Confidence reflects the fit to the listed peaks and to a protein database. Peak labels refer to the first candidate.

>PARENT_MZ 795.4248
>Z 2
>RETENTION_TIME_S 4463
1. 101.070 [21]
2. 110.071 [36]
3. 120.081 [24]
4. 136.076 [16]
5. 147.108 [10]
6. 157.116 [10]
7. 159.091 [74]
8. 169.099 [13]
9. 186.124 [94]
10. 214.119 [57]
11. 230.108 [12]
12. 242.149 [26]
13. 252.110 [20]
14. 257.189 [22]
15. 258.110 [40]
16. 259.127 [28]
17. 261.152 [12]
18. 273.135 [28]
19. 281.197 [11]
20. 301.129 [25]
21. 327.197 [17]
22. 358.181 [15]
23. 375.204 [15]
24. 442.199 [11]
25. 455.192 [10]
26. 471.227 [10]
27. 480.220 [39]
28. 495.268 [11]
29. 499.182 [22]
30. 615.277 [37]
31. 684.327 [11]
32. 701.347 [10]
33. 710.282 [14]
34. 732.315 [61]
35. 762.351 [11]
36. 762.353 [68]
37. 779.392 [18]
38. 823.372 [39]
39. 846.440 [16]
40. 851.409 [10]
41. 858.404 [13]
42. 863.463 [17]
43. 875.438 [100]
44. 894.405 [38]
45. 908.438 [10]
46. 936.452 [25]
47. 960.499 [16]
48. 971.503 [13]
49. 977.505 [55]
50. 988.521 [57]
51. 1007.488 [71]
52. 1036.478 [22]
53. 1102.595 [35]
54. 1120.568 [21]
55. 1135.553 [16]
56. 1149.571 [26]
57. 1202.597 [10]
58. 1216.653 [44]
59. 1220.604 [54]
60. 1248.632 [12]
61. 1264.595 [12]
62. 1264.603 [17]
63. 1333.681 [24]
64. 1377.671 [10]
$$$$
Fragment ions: {"y3 +WGL": 375.20, "b2 +HN": 252.11, "b4 +VE": 480.22, "b7 +PAN": 762.35, "b8 +I": 875.44, "b9 +L": 988.52, "b8-NH3": 858.40, "b9-NH3": 971.50, "imm H": 110.07, "imm W": 159.09}
Possible peptides:
1) HNVEPANILINWGL: 0.85
Monoisotopic mass: 1588.8362 Da | Intensity explained: 25% | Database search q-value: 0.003 | Observed mass: 1588.835 Da | Residues the ladder does not order: H1-N2, V3-E4, P5-N7, I10-N11, W12-L14

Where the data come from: Peptides were generated by digestion with trypsin.